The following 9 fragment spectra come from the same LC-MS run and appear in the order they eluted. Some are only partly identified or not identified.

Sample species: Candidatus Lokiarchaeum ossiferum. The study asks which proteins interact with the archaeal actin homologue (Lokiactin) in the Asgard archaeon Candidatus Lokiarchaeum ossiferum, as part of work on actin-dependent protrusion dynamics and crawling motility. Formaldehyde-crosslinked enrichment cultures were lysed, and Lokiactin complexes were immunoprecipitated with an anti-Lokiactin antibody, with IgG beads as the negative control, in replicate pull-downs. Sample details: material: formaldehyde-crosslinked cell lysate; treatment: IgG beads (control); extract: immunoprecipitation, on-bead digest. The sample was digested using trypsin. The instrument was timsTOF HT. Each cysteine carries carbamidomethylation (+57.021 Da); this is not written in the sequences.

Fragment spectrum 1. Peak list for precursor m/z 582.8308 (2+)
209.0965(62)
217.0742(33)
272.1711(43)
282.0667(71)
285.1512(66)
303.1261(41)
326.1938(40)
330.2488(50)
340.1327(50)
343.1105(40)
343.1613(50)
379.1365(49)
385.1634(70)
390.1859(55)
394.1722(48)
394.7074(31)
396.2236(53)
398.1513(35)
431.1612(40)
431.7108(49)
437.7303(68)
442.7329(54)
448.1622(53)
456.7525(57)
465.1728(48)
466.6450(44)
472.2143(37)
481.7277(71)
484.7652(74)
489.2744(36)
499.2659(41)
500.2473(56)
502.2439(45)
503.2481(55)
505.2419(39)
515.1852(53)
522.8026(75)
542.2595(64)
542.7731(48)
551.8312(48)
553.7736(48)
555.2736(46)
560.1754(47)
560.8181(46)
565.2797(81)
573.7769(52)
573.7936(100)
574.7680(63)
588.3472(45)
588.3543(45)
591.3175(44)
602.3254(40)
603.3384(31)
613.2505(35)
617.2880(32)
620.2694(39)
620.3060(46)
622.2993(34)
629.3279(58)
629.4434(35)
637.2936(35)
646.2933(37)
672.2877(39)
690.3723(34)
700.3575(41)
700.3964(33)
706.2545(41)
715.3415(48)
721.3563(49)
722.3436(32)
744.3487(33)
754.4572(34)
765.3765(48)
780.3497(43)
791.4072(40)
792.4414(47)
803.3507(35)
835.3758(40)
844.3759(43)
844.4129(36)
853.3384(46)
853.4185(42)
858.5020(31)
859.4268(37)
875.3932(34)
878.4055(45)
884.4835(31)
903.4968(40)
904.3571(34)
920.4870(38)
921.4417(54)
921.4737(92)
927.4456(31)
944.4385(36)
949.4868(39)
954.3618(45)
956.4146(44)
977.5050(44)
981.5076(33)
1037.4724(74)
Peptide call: no peptide assigned

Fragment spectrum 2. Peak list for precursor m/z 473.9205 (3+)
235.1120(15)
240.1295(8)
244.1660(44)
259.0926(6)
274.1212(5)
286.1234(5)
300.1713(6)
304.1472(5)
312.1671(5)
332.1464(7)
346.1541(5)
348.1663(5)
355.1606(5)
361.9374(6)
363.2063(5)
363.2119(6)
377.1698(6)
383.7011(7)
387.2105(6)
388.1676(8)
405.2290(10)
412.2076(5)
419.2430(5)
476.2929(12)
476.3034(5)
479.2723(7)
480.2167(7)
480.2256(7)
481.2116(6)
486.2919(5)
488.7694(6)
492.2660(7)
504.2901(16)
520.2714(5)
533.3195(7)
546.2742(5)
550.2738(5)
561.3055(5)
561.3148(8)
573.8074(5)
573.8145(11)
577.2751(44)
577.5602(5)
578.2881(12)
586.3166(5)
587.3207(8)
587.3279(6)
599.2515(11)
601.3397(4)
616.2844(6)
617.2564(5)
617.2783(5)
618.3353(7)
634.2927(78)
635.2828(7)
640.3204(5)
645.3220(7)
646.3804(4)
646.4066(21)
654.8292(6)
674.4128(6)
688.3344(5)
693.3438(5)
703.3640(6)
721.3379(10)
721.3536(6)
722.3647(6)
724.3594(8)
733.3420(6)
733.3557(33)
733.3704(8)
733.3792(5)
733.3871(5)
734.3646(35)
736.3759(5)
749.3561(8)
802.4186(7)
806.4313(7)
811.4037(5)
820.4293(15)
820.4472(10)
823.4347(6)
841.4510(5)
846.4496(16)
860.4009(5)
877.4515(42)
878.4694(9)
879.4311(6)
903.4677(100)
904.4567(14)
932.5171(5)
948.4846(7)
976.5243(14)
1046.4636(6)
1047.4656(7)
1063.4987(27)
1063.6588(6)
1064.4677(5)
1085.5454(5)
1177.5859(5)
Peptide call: LCGIVGPHINDPK
Posterior probability: 0.90
Competing matches: n/a
Matched peaks:
y2 244.1660
y5 586.3166
y7 820.4293
y8 877.4515
y9 976.5243
y9 2+ 488.7694
y11 2+ 573.8145
b2 274.1212
y7-H2O 802.4186
y12-NH3 2+ 645.3220

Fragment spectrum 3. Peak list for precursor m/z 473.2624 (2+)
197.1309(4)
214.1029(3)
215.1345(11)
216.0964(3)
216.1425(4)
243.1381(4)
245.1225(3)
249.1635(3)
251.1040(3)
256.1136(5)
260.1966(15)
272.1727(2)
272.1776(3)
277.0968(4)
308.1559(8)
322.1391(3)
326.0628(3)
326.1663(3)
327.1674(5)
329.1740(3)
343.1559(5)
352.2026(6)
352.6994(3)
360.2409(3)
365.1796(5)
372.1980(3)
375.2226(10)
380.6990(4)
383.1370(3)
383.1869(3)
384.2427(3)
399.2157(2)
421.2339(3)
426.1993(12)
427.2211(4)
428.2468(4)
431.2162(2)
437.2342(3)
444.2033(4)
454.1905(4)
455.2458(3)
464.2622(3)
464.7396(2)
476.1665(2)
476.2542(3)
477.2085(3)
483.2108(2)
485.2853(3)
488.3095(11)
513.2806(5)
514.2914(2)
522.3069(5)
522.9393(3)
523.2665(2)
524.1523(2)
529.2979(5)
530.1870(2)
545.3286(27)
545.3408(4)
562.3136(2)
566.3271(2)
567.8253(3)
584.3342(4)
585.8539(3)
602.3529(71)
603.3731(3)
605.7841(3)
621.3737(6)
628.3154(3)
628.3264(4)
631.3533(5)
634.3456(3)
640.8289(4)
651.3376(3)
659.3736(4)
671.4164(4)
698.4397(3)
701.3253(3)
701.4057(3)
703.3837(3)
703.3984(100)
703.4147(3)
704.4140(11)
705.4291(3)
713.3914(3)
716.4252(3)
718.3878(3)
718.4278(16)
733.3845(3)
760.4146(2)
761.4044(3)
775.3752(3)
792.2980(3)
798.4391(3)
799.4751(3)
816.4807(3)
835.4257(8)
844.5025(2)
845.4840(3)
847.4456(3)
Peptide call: EITGGLDLK
Posterior probability: 0.98
Competing matches: n/a
Matched peaks:
y2 260.1966
y3 375.2226
y4 488.3095
y5 545.3286
y6 602.3529
y7 703.3984
y7 2+ 352.2026
y8 816.4807
y6-H2O 584.3342
b3-H2O 326.1663
precursor-H2O 2+ 464.2622
internal TGG 216.0964

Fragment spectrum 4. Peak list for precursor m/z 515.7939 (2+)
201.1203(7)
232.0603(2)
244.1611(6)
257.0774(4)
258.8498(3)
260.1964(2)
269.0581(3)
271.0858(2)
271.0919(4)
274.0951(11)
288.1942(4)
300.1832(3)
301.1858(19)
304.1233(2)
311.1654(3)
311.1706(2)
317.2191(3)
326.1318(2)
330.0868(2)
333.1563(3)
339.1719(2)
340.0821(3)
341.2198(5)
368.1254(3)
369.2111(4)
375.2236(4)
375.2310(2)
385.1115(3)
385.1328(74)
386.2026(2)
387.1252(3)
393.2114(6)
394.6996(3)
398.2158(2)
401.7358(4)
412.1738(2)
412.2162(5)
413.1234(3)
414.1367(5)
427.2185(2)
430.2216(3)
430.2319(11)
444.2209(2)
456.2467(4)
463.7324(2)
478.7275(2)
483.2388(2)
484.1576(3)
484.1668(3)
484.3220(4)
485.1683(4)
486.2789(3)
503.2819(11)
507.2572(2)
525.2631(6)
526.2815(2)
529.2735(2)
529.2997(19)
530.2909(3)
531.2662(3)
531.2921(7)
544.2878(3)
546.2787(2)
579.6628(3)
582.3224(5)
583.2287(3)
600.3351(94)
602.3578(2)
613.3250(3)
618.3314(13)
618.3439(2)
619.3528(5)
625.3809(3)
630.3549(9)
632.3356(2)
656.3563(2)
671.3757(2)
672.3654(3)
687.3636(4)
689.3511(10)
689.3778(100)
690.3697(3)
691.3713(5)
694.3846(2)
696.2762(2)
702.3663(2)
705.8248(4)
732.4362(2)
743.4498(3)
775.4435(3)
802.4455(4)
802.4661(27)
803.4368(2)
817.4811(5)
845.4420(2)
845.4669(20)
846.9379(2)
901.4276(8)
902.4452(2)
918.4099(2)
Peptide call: EVISVQDLK
Posterior probability: 0.75
Competing matches: n/a
Matched peaks:
y2 260.1964
y3 375.2236
y4 503.2819
y6 689.3778
y7 802.4661
y7 2+ 401.7358
b6 656.3563
y6-H2O 671.3757
a2 201.1203
internal VQDL 456.2467

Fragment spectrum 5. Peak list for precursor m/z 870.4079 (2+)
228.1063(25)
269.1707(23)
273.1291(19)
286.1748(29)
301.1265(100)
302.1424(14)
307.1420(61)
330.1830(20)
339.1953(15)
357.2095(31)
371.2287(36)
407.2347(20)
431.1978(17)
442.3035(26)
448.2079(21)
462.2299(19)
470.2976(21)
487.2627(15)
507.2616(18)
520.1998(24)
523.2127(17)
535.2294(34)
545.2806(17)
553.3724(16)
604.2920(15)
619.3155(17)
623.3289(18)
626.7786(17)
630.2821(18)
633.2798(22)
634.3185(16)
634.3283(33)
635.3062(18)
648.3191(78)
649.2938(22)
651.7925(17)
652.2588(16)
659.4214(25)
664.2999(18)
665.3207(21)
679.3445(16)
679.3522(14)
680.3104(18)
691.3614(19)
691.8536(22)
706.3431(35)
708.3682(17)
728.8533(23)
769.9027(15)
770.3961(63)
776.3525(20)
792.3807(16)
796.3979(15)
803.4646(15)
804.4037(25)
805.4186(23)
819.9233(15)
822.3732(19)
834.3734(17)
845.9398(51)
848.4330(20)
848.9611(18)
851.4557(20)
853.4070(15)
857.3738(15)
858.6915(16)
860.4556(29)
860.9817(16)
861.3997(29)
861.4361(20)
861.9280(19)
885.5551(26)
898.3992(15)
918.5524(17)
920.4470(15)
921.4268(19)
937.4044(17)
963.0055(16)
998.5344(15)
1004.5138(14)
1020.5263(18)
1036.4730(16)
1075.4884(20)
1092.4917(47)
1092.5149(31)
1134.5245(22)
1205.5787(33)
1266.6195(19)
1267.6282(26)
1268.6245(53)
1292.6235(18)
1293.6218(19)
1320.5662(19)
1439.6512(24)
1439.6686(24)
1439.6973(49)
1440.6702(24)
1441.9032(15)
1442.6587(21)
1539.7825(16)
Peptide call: HYFSLGVDDGAASLCK
Posterior probability: 0.99
Competing matches: n/a
Matched peaks:
y2 307.1420
y4 507.2616
y7 706.3431
y11 1092.4917
y12 1205.5787
y13 1292.6235
y14 1439.6973
b2 301.1265
b4 535.2294
b5 648.3191
b7 804.4037
b13 1320.5662
y11-NH3 1075.4884
b13-H2O 2+ 651.7925
precursor-H2O 2+ 861.3997
internal SLGV 357.2095
y13 iso1 1293.6218

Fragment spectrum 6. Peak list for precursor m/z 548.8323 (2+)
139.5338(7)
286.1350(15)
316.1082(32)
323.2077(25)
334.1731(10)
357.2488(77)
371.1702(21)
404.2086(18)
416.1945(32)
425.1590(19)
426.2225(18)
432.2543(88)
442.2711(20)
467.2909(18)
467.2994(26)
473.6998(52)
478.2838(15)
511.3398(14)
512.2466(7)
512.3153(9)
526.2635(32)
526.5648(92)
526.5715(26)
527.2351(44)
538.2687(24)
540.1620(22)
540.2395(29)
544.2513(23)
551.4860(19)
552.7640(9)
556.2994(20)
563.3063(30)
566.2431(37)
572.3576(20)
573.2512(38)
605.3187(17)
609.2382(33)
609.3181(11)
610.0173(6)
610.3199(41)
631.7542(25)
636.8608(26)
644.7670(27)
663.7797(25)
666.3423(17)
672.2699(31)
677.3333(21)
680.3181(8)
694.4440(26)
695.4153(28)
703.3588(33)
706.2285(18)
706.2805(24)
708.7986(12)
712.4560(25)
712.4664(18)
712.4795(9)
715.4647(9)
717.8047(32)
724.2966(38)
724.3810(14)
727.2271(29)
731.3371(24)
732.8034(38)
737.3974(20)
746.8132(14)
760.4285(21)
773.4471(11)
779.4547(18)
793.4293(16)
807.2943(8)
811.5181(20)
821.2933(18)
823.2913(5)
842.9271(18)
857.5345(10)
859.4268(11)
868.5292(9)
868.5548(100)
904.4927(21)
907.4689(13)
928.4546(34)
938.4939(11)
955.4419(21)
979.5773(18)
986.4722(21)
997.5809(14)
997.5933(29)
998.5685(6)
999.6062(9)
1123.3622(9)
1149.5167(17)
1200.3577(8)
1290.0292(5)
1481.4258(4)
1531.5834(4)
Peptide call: VEGVELLPIK
Posterior probability: 0.80
Competing matches: n/a
Matched peaks:
y3 357.2488
y6 712.4560
y7 811.5181
y8 868.5548
y9 997.5933
b3 286.1350
y6-H2O 694.4440
y9-H2O 979.5773
b6-H2O 609.3181

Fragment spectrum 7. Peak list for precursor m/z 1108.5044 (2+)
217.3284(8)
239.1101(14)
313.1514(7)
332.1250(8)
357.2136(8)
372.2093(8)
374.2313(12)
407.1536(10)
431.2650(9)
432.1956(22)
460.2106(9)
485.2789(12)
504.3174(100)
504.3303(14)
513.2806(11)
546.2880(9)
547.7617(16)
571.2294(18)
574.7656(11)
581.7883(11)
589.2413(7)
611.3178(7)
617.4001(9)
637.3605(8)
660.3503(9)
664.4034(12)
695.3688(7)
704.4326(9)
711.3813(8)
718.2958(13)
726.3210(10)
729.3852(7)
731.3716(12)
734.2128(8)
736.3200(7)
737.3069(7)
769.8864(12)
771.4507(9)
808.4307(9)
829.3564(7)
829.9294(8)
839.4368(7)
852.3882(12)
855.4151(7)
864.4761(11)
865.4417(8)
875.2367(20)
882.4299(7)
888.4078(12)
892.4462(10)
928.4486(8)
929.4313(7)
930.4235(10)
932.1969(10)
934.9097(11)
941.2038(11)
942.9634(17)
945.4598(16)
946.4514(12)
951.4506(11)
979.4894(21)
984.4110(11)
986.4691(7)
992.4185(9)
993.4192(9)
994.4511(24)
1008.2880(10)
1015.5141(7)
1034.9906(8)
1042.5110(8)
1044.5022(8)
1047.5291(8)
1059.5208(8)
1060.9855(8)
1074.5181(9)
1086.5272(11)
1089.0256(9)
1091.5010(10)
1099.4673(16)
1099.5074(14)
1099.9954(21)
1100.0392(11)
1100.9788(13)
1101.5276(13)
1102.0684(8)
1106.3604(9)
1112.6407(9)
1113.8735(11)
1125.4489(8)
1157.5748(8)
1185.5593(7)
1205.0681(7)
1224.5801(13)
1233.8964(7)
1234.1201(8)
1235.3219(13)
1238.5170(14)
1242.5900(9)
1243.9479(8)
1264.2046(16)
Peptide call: TQETEFQQNMDCSLPFLK
Posterior probability: 0.99
Competing matches: n/a
Matched peaks:
y4 504.3174
y5 617.4001
y6 704.4326
y7 864.4761
y8 979.4894
y10 1224.5801
y15 2+ 929.4313
b4 460.2106
b5 589.2413
b6 736.3200
b8 992.4185
b5-H2O 571.2294
b6-H2O 718.2958
precursor-H2O 2+ 1099.5074
precursor-NH3 2+ 1099.9954
b8 iso1 993.4192

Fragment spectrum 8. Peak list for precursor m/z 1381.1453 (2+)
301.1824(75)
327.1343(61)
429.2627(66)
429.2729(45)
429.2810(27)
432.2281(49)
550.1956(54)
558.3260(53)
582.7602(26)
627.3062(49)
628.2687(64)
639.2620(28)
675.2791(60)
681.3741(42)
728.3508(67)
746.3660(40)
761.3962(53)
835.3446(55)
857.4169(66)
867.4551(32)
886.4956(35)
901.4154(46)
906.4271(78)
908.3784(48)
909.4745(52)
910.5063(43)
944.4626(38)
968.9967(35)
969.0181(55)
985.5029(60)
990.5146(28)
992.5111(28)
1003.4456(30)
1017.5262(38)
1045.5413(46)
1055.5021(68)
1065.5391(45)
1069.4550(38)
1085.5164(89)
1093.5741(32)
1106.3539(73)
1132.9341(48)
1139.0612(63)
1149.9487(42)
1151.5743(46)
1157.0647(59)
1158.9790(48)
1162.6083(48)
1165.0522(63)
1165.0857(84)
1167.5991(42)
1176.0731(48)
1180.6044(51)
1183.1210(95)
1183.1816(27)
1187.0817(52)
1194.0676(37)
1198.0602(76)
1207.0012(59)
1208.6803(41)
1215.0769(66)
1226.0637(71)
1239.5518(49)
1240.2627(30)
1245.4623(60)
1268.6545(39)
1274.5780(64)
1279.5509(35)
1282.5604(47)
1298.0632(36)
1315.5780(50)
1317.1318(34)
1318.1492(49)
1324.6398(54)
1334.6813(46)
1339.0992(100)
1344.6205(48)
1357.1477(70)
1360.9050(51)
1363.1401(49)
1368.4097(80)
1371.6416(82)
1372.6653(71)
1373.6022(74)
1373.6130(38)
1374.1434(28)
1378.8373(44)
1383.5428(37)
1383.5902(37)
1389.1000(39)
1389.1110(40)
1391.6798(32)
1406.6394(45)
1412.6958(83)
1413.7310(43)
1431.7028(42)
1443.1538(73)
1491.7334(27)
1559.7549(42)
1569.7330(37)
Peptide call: no confident match

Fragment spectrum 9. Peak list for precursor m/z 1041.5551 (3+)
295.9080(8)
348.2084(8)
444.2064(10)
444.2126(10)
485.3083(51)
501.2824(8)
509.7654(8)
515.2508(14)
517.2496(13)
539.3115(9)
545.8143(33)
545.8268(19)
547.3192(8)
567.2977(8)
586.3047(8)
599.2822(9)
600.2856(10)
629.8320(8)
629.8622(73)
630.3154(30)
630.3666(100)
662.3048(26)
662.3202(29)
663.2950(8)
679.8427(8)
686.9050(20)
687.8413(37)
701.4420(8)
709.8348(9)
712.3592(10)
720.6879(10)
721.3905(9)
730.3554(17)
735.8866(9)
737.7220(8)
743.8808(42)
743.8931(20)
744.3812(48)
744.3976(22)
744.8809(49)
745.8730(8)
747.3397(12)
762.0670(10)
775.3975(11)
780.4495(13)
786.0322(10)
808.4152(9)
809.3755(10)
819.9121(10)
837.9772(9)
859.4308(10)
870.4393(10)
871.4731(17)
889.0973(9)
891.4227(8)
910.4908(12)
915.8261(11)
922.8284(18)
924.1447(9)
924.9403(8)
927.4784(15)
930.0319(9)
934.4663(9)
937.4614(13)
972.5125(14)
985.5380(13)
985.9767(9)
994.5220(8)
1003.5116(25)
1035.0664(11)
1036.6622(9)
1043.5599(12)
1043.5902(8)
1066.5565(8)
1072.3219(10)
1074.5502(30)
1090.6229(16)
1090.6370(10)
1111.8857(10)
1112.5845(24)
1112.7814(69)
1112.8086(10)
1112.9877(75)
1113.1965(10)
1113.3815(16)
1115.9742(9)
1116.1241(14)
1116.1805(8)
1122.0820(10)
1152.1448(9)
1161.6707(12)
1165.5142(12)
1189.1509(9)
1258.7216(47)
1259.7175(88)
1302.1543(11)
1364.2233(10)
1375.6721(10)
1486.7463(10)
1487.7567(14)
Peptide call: no reliable match